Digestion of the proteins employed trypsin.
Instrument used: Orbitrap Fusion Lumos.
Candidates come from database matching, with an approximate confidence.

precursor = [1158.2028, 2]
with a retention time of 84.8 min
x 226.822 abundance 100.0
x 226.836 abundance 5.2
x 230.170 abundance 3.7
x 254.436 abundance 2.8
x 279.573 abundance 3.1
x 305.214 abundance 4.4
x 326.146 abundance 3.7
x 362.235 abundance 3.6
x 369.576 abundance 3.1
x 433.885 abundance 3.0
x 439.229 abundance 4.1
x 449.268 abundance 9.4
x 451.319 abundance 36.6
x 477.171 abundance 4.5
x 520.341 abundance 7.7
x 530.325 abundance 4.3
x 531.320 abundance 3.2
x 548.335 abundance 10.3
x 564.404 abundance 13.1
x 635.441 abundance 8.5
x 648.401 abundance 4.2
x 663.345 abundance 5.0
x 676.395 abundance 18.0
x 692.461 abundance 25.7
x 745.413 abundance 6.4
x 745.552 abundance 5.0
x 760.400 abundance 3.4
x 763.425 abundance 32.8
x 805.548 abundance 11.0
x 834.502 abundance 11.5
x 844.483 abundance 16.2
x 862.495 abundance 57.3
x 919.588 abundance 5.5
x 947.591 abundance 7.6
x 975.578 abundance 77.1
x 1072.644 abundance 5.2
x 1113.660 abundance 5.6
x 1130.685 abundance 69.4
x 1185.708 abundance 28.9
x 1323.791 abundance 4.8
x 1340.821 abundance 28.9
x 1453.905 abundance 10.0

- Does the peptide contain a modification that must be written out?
  Yes, the peptide carries a TMTpro tag on the N-terminus and a TMTpro tag on K17.

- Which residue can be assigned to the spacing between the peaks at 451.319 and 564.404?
  Subtraction gives 113.085, which matches the residue mass of leucine or isoleucine (L/I) (113.084).

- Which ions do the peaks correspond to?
  y_1 = 451.319 | y_2 = 564.404 | y_3 = 635.441 | y_4 = 692.461 | y_5 = 805.548 | y_6 = 919.588 | y_8 = 1130.685 | y_10 = 1340.821 | y_11 = 1453.905 | b_1 = 362.235 | b_2 = 449.268 | b_3 = 548.335 | b_4 = 676.395 | b_5 = 763.425 | b_6 = 862.495 | b_7 = 975.578 | b_9 = 1185.708 | y_8-NH3 = 1113.660 | y_10-NH3 = 1323.791 | b_3-H2O = 530.325 | b_5-H2O = 745.413 | b_6-H2O = 844.483 | a_3 = 520.341 | a_4 = 648.401 | a_6 = 834.502 | PNN internal = 326.146 | IPNN internal = 439.229 | intact tag = 305.214

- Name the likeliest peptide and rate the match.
    (+304.21)-GSVQSVLPIPNNLGAIK(+304.21): 0.99

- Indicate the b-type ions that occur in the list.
  b1, b2, b3, b4, b5, b6, b7 and b9.

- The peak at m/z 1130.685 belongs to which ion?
  The peak at m/z 1130.685 is assigned to y_8, which represents the last 8 residues (PNNLGAIK), charge 1+.

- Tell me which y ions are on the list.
  y1, y2, y3, y4, y5, y6, y8, y10 and y11.

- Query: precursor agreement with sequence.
  The theoretical value, m/z 1158.2008, yields a relative error of +1.8 ppm.